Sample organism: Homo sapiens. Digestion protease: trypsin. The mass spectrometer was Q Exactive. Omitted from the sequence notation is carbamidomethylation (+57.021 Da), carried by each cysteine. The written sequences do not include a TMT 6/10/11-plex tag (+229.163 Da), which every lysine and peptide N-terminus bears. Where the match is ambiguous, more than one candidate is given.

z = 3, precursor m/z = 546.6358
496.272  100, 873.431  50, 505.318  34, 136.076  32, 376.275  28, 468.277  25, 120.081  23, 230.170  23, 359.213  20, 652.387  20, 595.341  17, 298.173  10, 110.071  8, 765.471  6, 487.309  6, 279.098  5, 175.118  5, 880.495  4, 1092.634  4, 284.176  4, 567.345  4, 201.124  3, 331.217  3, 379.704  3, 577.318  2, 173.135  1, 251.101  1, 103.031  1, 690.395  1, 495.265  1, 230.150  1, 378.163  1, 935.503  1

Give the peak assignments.
mz,ion
110.071,imm. H
120.081,imm. F
136.076,imm. Y
230.170,whole tag
251.101,int. YD-CO
279.098,int. YD
298.173,b3 2+
331.217,a1
359.213,b1
376.275,y1
378.163,int. VYD
379.704,b4 2+
468.277,a2
487.309,y2-H2O
496.272,b2
505.318,y2
567.345,a3
595.341,b3
652.387,y3
765.471,y4
873.431,b5
880.495,y5

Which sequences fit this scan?
EHVYDLFEK
Confidence in the match: 99%
Alternatives: nothing close